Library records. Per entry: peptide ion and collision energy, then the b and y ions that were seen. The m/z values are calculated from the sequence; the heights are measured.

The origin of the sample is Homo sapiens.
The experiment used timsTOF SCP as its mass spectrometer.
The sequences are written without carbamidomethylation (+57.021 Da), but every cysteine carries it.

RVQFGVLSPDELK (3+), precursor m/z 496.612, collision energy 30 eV
260.1969, 609 = y(2)
384.2354, 881 = b(3)
504.2664, 266 = y(4)
531.3038, 431 = b(4)
588.3253, 561 = b(5)
601.3192, 999 = y(5)
687.3937, 768 = b(6)
688.3512, 556 = y(6)
800.4777, 414 = b(7)
801.4352, 260 = y(7)

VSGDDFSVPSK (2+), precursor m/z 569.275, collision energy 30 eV
234.1448, 205 = y(2)
244.1292, 153 = b(3)
331.1976, 999 = y(3)
359.1561, 327 = b(4)
430.2660, 345 = y(4)
474.1831, 380 = b(5)
517.2980, 299 = y(5)
621.2515, 139 = b(6)
664.3665, 320 = y(6)
708.2835, 501 = b(7)
779.3934, 460 = y(7)
807.3519, 404 = b(8)
894.4203, 185 = y(8)
904.4047, 303 = b(9)
951.4418, 901 = y(9)
1038.4739, 529 = y(10)

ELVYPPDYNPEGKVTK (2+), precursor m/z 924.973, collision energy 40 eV
243.1339, 633 = b(2)
342.2024, 999 = b(3)
475.3239, 232 = y(4)
505.2657, 232 = b(4)
532.3453, 485 = y(5)
758.4407, 134 = y(7)
1035.5470, 457 = y(9)
1247.6266, 549 = y(11)

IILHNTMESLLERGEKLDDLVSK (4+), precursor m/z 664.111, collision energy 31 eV
446.2973, 492 = y(4)
476.7497, 659 = b(8)^2
561.3243, 447 = y(5)
591.3613, 757 = b(5)
676.3512, 515 = y(6)
692.4090, 681 = b(6)
694.8726, 613 = y(12)^2
751.4147, 651 = y(13)^2
789.4352, 530 = y(7)
823.4495, 394 = b(7)
851.4727, 999 = y(15)^2
868.9536, 734 = b(15)^2
915.9940, 870 = y(16)^2
917.5302, 749 = y(8)
952.4921, 76 = b(8)
981.5142, 212 = y(17)^2
1089.0596, 613 = y(19)^2

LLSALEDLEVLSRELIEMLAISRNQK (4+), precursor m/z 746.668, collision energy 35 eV
227.1754, 561 = b(2)
314.2074, 462 = b(3)
385.2445, 574 = b(4)
498.3286, 339 = b(5)
545.3154, 487 = y(4)
627.3712, 333 = b(6)
632.3475, 999 = y(5)
708.4056, 506 = y(12)^2
745.4315, 444 = y(6)
784.9301, 278 = b(14)^2
894.4935, 660 = y(15)^2
929.5527, 210 = y(8)
951.0355, 518 = y(16)^2
1000.5697, 801 = y(17)^2
1189.6357, 339 = y(10)
1243.6678, 863 = y(21)^2

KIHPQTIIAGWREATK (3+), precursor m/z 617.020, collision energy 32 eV
248.1605, 511 = y(2)
319.1976, 215 = y(3)
353.2057, 679 = b(6)^2
379.2452, 363 = b(3)
409.7478, 679 = b(7)^2
424.2247, 655 = y(7)^2
459.7432, 459 = y(8)^2
466.2898, 693 = b(8)^2
572.8273, 359 = y(10)^2
604.3413, 382 = y(5)
604.3566, 272 = b(5)
687.3804, 674 = y(12)^2
701.4093, 91 = b(12)^2
705.4042, 205 = b(6)
735.9068, 999 = y(13)^2
790.4206, 354 = y(6)
801.4492, 368 = b(14)^2
804.4363, 550 = y(14)^2
818.4883, 516 = b(7)
847.4421, 387 = y(7)
851.9730, 588 = b(15)^2
860.9783, 287 = y(15)^2
918.4792, 459 = y(8)
931.5724, 272 = b(8)
1002.6095, 378 = b(9)
1031.5632, 205 = y(9)
1144.6473, 354 = y(10)
1245.6949, 416 = y(11)
1245.7102, 516 = b(11)

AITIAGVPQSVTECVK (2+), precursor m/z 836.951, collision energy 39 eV
286.1761, 999 = b(3)
399.2602, 636 = b(4)
406.2119, 675 = y(3)
470.2973, 738 = b(5)
527.3188, 255 = b(6)
535.2545, 554 = y(4)
626.3872, 573 = b(7)
636.3021, 573 = y(5)
723.4399, 484 = b(8)
822.4026, 204 = y(7)
851.4985, 331 = b(9)
950.4612, 554 = y(8)
1047.5139, 687 = y(9)
1146.5824, 401 = y(10)
1203.6038, 223 = y(11)

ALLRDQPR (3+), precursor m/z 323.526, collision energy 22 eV
272.1717, 475 = y(2)
336.1828, 805 = y(5)^2
392.7249, 999 = y(6)^2
400.2303, 293 = y(3)
449.2669, 780 = y(7)^2
515.2573, 356 = y(4)

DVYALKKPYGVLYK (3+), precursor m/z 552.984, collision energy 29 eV
449.2031, 787 = b(4)
484.2842, 999 = y(8)^2
579.3501, 593 = y(5)
604.8737, 931 = y(10)^2
640.3923, 957 = y(11)^2
721.9240, 330 = y(12)^2
742.4134, 737 = y(6)
839.4662, 559 = y(7)
967.5612, 186 = y(8)
1095.6561, 440 = y(9)

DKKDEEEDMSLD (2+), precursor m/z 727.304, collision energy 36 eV
244.1292, 403 = b(2)
247.1288, 779 = y(2)
334.1609, 774 = y(3)
372.2242, 183 = b(3)
465.2014, 347 = y(4)
487.2511, 520 = b(4)
580.2283, 427 = y(5)
616.2937, 394 = b(5)
709.2709, 788 = y(6)
745.3363, 999 = b(6)
838.3135, 342 = y(7)
874.3788, 356 = b(7)
967.3561, 230 = y(8)
989.4058, 464 = b(8)
1082.3831, 103 = y(9)
1120.4463, 305 = b(9)
1207.4783, 436 = b(10)
1210.4780, 145 = y(10)
1338.5730, 188 = y(11)

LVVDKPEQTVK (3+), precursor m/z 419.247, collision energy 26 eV
351.1951, 425 = y(6)^2
415.2425, 570 = y(7)^2
472.7560, 391 = y(8)^2
475.2875, 370 = y(4)
522.2902, 336 = y(9)^2
571.8244, 162 = y(10)^2
604.3301, 221 = y(5)
652.4028, 204 = b(6)
701.3828, 999 = y(6)
781.4454, 417 = b(7)
829.4778, 204 = y(7)
909.5040, 255 = b(8)
1043.5731, 259 = y(9)

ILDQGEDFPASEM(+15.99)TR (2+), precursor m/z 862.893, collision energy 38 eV
342.2024, 945 = b(3)
423.2020, 625 = y(3)
470.2609, 517 = b(4)
527.2824, 517 = b(5)
552.2446, 958 = y(4)
639.2767, 816 = y(5)
656.3250, 340 = b(6)
710.3138, 530 = y(6)
771.3519, 544 = b(7)
807.3665, 679 = y(7)
918.4203, 999 = b(8)
954.4349, 720 = y(8)
1069.4619, 374 = y(9)
1086.5103, 741 = b(10)
1173.5422, 163 = b(11)
1198.5045, 482 = y(10)
1255.5260, 136 = y(11)